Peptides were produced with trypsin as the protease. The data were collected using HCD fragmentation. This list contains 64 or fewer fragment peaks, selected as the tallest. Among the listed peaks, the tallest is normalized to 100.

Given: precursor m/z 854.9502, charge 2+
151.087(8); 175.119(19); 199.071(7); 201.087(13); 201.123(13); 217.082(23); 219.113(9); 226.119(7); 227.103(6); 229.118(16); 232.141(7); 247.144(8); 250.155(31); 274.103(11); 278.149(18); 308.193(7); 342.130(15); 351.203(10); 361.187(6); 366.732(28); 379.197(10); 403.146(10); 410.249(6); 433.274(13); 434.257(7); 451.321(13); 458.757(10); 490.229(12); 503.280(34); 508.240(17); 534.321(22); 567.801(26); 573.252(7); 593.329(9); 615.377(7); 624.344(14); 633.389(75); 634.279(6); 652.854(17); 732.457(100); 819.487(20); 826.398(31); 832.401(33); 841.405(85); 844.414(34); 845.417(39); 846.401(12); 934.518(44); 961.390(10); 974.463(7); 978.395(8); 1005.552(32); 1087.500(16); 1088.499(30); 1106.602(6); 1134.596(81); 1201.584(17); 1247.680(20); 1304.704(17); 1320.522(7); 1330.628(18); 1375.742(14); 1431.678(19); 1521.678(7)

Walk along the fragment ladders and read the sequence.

With m/z 854.9502 and charge 2+, the precursor has a neutral mass of 1707.886 Da.

b series, N-terminal residue first, counted from a proton (1.007):
b1 433.274: +432.267 = Q with the terminal +304.21
b2 534.321: +101.047 = T
b3 633.389: +99.068 = V
b4 732.457: +99.068 = V
b5 819.487: +87.030 = S
b6 934.518: +115.031 = D
b7 1005.552: +71.034 = A
b8 1134.596: +129.044 = E
b9 1247.680: +113.084 = L/I
b10 1304.704: +57.024 = G
b11 1375.742: +71.038 = A
Delta mass, final b ion to full peptide (MH+ minus water): 315.14 = a gap that may be E + W (this step gives no order)

That gives (+304.21)-QTVVSDAELGA[gap 315.14]; these steps do not settle the rest. Any L could be I.

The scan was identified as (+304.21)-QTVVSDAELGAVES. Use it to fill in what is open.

Gap 315.14 -> VES (315.143)
Peptide mass: 1707.885 Da (calculated).

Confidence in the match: very high
Fragment ions: {"217.08": "y2-H2O", "274.10": "internal SDA", "403.15": "internal SDAE", "433.27": "b1", "534.32": "b2", "615.38": "b3-H2O", "633.39": "b3", "732.46": "b4", "819.49": "b5", "934.52": "b6", "1005.55": "b7", "1106.60": "a8", "1134.60": "b8", "1247.68": "b9", "1304.70": "b10", "1375.74": "b11"}